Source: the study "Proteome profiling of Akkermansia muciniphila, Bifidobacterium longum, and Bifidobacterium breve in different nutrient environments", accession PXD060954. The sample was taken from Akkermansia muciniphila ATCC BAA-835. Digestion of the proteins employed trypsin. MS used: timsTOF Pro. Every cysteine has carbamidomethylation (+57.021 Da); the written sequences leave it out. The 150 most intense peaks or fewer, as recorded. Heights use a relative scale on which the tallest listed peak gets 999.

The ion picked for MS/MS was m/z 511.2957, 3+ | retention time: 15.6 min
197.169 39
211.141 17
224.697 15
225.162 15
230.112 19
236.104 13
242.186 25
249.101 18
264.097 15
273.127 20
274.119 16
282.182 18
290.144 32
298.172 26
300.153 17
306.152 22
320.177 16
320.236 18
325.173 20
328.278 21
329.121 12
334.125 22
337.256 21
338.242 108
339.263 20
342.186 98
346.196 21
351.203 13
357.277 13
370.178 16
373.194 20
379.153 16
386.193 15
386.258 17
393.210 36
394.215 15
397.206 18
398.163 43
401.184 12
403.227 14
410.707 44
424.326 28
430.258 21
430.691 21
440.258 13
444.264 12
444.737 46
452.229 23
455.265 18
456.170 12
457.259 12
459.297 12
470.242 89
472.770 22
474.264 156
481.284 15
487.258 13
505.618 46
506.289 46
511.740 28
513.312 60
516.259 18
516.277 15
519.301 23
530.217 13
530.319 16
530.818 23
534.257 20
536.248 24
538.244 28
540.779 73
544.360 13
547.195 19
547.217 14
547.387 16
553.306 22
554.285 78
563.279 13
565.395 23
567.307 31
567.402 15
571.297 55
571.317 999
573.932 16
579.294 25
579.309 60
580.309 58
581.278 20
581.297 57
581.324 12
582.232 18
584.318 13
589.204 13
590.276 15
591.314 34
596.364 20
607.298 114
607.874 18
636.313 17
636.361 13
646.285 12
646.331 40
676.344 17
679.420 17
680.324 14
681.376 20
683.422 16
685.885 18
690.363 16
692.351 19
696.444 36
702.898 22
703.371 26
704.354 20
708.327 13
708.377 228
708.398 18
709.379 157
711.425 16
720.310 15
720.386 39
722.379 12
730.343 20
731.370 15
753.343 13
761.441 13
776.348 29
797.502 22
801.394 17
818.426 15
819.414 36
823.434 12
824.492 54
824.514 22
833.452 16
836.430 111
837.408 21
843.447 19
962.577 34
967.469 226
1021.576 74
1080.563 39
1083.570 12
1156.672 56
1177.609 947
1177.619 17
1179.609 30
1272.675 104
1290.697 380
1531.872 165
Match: KLLPLMQHPALDR - 99%
Matched intensity: 52%; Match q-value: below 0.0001; Protein match: Alpha amylase catalytic region (Amuc_1637, B2UM13); Species: Akkermansia muciniphila; Precursor neutral mass: 1530.865 Da; Stretches of unproven order: K1-L2, D12-R13
Peak identities: 211.141 = int LP, 225.162 = b2-NH3, 242.186 = b2, 282.182 = int PAL, 290.144 = y2, 300.153 = int ALD, 337.256 = b3-H2O, 338.242 = b3-NH3, 342.186 = int PLM, 393.210 = y10(3+), 397.206 = int PALD, 403.227 = y3, 455.265 = int LPLM, 470.242 = int PLMQ, 472.770 = b8-NH3(2+), 474.264 = y4, 481.284 = b8(2+), 505.618 = precursor-NH3(3+), 540.779 = y9(2+), 547.387 = b5-H2O, 553.306 = y5-H2O, 554.285 = y5-NH3, 565.395 = b5, 571.317 = y5, 607.298 = int PLMQH, 679.420 = b6-NH3, 690.363 = y6-H2O, 696.444 = b6, 704.354 = int PLMQHP, 708.377 = y6, 709.379 = y6+i, 818.426 = y7-H2O, 819.414 = y7-NH3, 824.514 = b7, 836.430 = y7, 967.469 = y8, 1080.563 = y9, 1177.619 = y10, 1272.675 = y11-H2O, 1290.697 = y11, 1531.872 = precursor